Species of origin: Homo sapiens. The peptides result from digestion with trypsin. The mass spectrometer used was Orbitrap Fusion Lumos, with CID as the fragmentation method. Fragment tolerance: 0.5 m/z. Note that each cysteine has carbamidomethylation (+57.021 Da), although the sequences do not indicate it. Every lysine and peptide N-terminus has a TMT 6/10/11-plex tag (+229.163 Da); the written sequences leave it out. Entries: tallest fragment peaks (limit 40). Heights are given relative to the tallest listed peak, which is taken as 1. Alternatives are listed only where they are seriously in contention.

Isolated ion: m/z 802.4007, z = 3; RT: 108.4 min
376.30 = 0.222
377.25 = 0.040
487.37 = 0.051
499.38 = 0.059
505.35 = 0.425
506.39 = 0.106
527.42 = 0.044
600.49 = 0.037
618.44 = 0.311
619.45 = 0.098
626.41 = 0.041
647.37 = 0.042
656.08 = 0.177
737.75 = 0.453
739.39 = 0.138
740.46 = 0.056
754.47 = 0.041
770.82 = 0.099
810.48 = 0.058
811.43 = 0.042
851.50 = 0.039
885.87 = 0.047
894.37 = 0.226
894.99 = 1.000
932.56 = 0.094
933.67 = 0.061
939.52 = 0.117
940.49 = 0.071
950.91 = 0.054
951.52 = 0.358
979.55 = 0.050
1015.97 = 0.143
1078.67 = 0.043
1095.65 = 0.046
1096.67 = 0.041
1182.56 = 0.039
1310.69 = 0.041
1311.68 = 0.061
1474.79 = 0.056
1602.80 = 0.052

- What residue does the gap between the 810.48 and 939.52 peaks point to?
  Measured gap 129.04 versus residue mass 129.04: a match to glutamate (E).

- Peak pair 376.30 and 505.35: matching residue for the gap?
  Delta = 129.05; match: glutamate (E) (residue mass 129.04).

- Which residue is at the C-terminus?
  Lysine, written K.

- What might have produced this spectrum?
  SCYVAEDQQYQWLEK
Est. probability: 0.99

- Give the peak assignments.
  * 376.30 = y1
* 377.25 = y1 iso1
* 487.37 = y2-H2O
* 505.35 = y2
* 506.39 = y2 iso1
* 600.49 = y3-H2O
* 618.44 = y3
* 619.45 = y3 iso1
* 656.08 = b9++
* 737.75 = b10++
* 739.39 = b4
* 740.46 = b4 iso1
* 810.48 = b5
* 894.37 = b12++
* 932.56 = y5
* 933.67 = y5 iso1
* 939.52 = b6
* 940.49 = b6 iso1
* 950.91 = b13++
* 1078.67 = y6-NH3
* 1095.65 = y6
* 1182.56 = b8
* 1310.69 = b9